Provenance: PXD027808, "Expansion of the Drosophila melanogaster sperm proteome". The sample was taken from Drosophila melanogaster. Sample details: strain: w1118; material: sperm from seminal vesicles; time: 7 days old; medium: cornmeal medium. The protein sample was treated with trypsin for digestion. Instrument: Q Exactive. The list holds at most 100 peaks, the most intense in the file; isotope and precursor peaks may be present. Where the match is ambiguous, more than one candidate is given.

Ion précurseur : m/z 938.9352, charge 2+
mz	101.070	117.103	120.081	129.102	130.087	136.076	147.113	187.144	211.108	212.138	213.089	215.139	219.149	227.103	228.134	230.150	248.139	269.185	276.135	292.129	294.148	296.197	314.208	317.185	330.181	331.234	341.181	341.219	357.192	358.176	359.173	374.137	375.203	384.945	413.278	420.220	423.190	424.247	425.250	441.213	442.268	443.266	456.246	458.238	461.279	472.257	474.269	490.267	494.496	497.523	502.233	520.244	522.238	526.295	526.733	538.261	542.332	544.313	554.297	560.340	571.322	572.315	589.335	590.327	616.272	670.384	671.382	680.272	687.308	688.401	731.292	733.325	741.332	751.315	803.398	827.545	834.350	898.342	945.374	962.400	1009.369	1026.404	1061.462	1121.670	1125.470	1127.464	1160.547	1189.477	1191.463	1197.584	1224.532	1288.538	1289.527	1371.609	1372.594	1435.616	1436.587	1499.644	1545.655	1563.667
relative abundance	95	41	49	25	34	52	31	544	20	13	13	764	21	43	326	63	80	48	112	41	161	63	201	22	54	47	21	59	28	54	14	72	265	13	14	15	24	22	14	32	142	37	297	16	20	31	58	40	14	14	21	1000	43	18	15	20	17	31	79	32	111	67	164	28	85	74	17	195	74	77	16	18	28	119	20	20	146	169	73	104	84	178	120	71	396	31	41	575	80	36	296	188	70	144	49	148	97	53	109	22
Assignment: TLVQFVYQM(ox)AC(cam)PEM(ox)K
Estimated confidence: very strong
Close rivals: none found
Chemical formula: C82H129N19O25S3; Error: -0.6 ppm; Explained intensity: 81%; Organism: Drosophila melanogaster; Observed mass: 1875.856 Da; Residues the ladder does not order: T1-L2
Explained peaks:
101.070 imm(Q)
120.081 imm(F)
129.102 y1-H2O
130.087 y1-NH3
136.076 imm(Y)
147.113 y1
187.144 a2
215.139 b2
227.103 int. PE
228.134 int. VQ
230.150 y2-CH4SO
248.139 int. QF-CO
276.135 int. QF
292.129 int. YQ
294.148 y2
296.197 b3-H2O
314.208 b3
341.219 int. LVQ
374.137 int. PEM(ox)
375.203 int. VQF
423.190 y3
442.268 b4
443.266 b4 iso1
456.246 y4-CH4SO
474.269 int. VQFV
502.233 y4-H2O
520.244 y4
571.322 b5-H2O
572.315 b5-NH3
589.335 b5
616.272 y5-CH4SO
670.384 b6-H2O
671.382 b6-H2O iso1
680.272 y5
688.401 b6
751.315 y6
834.350 y7-CH4SO
898.342 y7
1009.369 y8-NH3
1026.404 y8
1125.470 y9-CH4SO
1189.477 y9
1197.584 b10
1224.532 y10-CH4SO
1288.538 y10
1371.609 y11-CH4SO
1435.616 y11
1545.655 y12-H2O
1563.667 y12